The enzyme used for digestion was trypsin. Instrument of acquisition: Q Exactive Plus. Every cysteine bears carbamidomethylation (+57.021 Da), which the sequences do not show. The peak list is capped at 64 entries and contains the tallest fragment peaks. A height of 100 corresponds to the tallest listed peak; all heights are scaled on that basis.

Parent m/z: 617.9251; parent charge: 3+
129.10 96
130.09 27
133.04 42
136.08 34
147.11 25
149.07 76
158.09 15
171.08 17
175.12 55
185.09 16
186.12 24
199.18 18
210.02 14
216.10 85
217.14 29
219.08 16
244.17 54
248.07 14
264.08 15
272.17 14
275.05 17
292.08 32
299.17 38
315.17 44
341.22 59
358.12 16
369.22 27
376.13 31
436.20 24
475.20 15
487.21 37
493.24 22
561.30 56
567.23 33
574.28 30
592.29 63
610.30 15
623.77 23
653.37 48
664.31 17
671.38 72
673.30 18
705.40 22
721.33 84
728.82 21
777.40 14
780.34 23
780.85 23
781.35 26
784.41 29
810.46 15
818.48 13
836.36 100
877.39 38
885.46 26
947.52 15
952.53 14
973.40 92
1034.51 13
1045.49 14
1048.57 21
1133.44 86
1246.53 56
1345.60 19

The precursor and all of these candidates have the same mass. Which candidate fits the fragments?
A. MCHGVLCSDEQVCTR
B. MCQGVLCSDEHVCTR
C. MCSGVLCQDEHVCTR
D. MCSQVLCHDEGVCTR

Candidate D. The counts of b and y ions that match are 4 for A, 4 for B, 4 for C and 14 for D.

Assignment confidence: confident, 99%
Identified fragments:
| m/z | ion |
|---|---|
| 175.12 | y(1) |
| 436.20 | y(3) |
| 592.29 | y(5) |
| 721.33 | y(6) |
| 836.36 | y(7) |
| 487.21 | y(8)(2+) |
| 1133.44 | y(9) |
| 567.23 | y(9)(2+) |
| 1246.53 | y(10) |
| 623.77 | y(10)(2+) |
| 1345.60 | y(11) |
| 673.30 | y(11)(2+) |
| 780.85 | y(13)(2+) |
| 292.08 | b(2) |
| 158.09 | y(1)-NH3 |
| 574.28 | y(5)-H2O |
| 728.82 | y(12)-NH3(2+) |
| 264.08 | a(2) |
| 315.17 | int(SQV) |
| 341.22 | int(QVL) |
| 358.12 | int(CSQ-H2O) |
| 376.13 | int(CSQ) |
| 475.20 | int(CSQV) |
| 133.04 | C(cam) immonium |
| 781.35 | y(13)(2+)+i |